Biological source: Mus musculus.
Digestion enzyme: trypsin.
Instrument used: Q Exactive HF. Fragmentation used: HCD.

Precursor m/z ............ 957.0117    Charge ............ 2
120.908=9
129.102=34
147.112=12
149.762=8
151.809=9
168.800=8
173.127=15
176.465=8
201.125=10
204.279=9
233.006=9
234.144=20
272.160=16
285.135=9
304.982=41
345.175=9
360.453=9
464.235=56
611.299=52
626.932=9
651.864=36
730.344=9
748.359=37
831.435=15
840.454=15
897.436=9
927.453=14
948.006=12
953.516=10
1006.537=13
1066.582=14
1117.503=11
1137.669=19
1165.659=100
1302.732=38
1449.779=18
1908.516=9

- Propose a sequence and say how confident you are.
  * SIAVTRPNNLVHFTESK (very high, 99%)

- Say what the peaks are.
  129.102: y1-H2O
147.112: y1
173.127: a2
201.125: b2
234.144: y2
272.160: b3
285.135: internal-HF
345.175: y3-H2O
464.235: y4
611.299: y5
651.864: b12 2+
730.344: y6-H2O
748.359: y6
831.435: b15-H2O 2+
840.454: b15 2+
948.006: precursor-H2O 2+
953.516: b9
1066.582: b10
1137.669: a11
1165.659: b11
1302.732: b12
1449.779: b13

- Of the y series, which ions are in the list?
  y1, y2, y4, y5 and y6.

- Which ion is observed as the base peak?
  That peak, m/z 1165.659, is b11: the first 11 residues (SIAVTRPNNLV), charge 1+.

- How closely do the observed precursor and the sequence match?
  Taking 957.0156 as the calculated m/z, the error equals -4.1 ppm.

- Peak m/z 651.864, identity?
  The ion b12 2+ accounts for m/z 651.864: the first 12 residues (SIAVTRPNNLVH), charge 2+.